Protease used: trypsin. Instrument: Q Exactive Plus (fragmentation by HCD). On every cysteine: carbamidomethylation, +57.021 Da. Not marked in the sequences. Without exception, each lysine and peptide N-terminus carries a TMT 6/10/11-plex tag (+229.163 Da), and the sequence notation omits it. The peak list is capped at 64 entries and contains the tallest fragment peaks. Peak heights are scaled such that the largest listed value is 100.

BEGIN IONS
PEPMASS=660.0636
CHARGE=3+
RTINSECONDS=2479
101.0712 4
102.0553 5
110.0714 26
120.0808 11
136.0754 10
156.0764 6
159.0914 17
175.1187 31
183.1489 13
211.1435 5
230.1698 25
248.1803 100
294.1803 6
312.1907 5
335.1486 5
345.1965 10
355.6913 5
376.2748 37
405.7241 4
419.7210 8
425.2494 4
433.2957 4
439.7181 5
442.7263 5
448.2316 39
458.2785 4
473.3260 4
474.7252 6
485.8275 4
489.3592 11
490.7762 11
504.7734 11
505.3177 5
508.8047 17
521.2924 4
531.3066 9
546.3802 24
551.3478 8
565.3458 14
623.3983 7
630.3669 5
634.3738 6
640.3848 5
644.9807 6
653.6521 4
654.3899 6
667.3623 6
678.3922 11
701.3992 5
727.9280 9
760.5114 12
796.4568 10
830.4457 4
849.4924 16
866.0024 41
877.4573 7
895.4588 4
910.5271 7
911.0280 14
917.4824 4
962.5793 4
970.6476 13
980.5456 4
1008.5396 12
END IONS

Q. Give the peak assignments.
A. 376.2748: y1; 489.3592: y2; 546.3802: y3; 760.5114: y5; 970.6476: y7; 485.8275: y7++; 355.6913: b4++; 419.7210: b5++; 895.4588: b6; 448.2316: b6++; 1008.5396: b7; 504.7734: b7++; 439.7181: b6-NH3++; 980.5456: a7; 654.3899: precursor-NH3+++; 294.1803: internal PIT-H2O; 312.1907: internal PIT; 101.0712: imm. Q; 110.0714: imm. H; 230.1698: intact tag

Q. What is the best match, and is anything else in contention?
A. THNQQGLPITLGLK
Estimated probability: 90%

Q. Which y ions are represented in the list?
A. y1, y2, y3, y5 and y7.

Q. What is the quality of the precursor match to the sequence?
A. The m/z calculates to 660.0665, so the error is -4.4 ppm.

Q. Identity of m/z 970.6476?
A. The peak at m/z 970.6476 is the ion y7, which here means the last 7 residues (PITLGLK), charge 1+.